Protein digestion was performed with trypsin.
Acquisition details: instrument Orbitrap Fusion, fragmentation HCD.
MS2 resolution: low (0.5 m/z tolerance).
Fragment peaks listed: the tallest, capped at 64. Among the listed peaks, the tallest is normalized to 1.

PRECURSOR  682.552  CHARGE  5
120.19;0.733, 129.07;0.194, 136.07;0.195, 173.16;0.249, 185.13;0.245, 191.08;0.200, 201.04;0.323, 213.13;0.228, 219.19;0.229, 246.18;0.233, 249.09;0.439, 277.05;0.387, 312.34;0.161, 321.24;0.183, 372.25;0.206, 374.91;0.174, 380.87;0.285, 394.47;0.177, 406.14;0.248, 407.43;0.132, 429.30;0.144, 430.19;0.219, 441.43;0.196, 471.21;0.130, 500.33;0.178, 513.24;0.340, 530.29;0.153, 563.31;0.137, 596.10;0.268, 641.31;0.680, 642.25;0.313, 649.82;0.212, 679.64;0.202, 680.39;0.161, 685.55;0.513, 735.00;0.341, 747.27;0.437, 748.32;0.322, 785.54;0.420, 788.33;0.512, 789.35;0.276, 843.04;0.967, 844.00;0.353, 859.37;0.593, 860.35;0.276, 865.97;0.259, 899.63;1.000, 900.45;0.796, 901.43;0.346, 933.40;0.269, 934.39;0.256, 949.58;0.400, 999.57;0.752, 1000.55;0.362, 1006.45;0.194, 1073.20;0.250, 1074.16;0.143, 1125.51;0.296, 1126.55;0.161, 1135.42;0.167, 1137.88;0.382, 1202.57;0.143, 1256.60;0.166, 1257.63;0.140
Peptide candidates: {"LRQDQFAFEEFTVLDTVIMGHKELWEVK": 0.99}
Chemical formula: C157H238N38O45S | Calculated monoisotopic mass: 3407.7224 Da | Bond coverage: 17 of 27 | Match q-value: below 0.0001 | Precursor neutral mass: 3407.724 Da | Order taken from the database: L1-R2, Q3-D4, T12-V13, G20-E26, V27-K28
Assigned peaks:
120.19;0.733 Imm-F, 129.07;0.194 y1-18, 136.07;0.195 b2^2+, 173.16;0.249 ?, 185.13;0.245 ?, 191.08;0.200 ?, 201.04;0.323 ?, 213.13;0.228 ?, 219.19;0.229 ?, 246.18;0.233 y2, 249.09;0.439 ?, 277.05;0.387 ?, 312.34;0.161 ?, 321.24;0.183 b5^2+, 372.25;0.206 ?, 374.91;0.174 ?, 380.87;0.285 ?, 394.47;0.177 ?, 406.14;0.248 ?, 407.43;0.132 ?, 429.30;0.144 ?, 430.19;0.219 b7^2+, 441.43;0.196 ?, 471.21;0.130 ?, 500.33;0.178 ?, 513.24;0.340 b4, 530.29;0.153 ?, 563.31;0.137 y9^2+, 596.10;0.268 ?, 641.31;0.680 b5, 642.25;0.313 b5 iso1, 649.82;0.212 ?, 679.64;0.202 ?, 680.39;0.161 ?, 685.55;0.513 y11^2+, 735.00;0.341 y12^2+, 747.27;0.437 ?, 748.32;0.322 ?, 785.54;0.420 y13^2+, 788.33;0.512 b6, 789.35;0.276 b6 iso1, 843.04;0.967 y14^2+, 844.00;0.353 ?, 859.37;0.593 b7, 860.35;0.276 b7 iso1, 865.97;0.259 ?, 899.63;1.000 y15^2+, 900.45;0.796 ?, 901.43;0.346 ?, 933.40;0.269 ?, 934.39;0.256 ?, 949.58;0.400 ?, 999.57;0.752 y17^2+, 1000.55;0.362 ?, 1006.45;0.194 b8, 1073.20;0.250 y18^2+, 1074.16;0.143 ?, 1125.51;0.296 y9, 1126.55;0.161 y9 iso1, 1135.42;0.167 b9, 1137.88;0.382 y19^2+, 1202.57;0.143 y20^2+, 1256.60;0.166 y10, 1257.63;0.140 y10 iso1